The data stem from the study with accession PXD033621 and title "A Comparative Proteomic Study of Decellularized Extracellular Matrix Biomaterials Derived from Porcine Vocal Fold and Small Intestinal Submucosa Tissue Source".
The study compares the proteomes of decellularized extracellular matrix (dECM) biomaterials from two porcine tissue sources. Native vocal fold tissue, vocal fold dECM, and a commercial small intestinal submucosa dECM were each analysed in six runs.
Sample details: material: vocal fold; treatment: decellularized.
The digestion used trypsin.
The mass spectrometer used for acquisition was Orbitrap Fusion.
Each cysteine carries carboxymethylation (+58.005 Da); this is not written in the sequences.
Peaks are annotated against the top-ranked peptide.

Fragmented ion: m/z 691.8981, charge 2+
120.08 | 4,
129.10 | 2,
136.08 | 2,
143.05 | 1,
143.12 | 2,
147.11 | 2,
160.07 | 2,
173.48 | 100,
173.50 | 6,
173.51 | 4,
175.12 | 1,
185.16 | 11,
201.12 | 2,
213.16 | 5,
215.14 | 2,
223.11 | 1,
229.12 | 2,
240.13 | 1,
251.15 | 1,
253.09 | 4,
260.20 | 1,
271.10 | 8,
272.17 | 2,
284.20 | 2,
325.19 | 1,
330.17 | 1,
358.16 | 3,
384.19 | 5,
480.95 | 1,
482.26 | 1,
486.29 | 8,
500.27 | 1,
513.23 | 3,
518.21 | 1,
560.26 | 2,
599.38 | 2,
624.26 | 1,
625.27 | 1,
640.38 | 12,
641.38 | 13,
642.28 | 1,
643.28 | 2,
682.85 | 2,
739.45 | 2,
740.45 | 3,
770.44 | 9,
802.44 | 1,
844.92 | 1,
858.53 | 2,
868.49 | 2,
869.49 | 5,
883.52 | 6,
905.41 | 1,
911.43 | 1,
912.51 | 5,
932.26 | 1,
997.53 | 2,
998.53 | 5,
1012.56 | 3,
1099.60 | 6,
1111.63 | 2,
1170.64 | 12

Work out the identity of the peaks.
- 147.11: y1
- 260.20: y2
- 486.29: y4
- 599.38: y5
- 770.44: y7
- 883.52: y8
- 1012.56: y9
- 1099.60: y10
- 1170.64: y11
- 213.16: b2
- 284.20: b3
- 500.27: b5
- 129.10: y1-H2O
- 482.26: b5-H2O
- 185.16: a2
- 325.19: internal-NLP

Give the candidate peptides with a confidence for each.
1. VIASELGNLPELK, probability 99%

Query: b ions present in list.
b2, b3 and b5.